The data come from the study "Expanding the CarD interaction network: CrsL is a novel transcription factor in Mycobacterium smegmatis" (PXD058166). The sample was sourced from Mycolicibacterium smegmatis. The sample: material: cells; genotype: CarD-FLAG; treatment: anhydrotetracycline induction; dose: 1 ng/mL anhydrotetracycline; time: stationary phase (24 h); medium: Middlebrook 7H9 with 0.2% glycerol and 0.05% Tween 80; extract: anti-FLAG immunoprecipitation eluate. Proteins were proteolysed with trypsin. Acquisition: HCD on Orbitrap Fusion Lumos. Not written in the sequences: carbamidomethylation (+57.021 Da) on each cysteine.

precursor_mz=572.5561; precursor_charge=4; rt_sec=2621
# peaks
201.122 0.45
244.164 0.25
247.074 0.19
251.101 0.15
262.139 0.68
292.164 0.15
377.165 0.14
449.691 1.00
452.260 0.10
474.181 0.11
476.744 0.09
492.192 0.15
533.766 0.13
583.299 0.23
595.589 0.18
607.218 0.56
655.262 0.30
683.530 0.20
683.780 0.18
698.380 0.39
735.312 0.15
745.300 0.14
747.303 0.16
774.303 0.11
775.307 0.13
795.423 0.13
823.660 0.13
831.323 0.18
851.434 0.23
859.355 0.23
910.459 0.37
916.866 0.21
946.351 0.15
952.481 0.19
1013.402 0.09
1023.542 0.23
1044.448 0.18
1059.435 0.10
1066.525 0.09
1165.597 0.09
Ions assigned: y2 +PK = 244.164, y4 +AH = 452.260, y8 = 851.434, y9 +T = 952.481, y9^2+ = 476.744, y10 +N = 1066.525, y10^2+ = 533.766, y11 +V = 1165.597, y11^2+ = 583.299, b6 = 698.380, b8 +PD = 910.459, b9 +L = 1023.542, a2 = 201.122
Proposed sequence: DLARLEPDLVVNTGDNLAHPK (0.99)
Modifications: none
Precursor mass error: -0.7 ppm
Share of listed intensity explained: 32%
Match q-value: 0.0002
Neutral mass: 2286.195 Da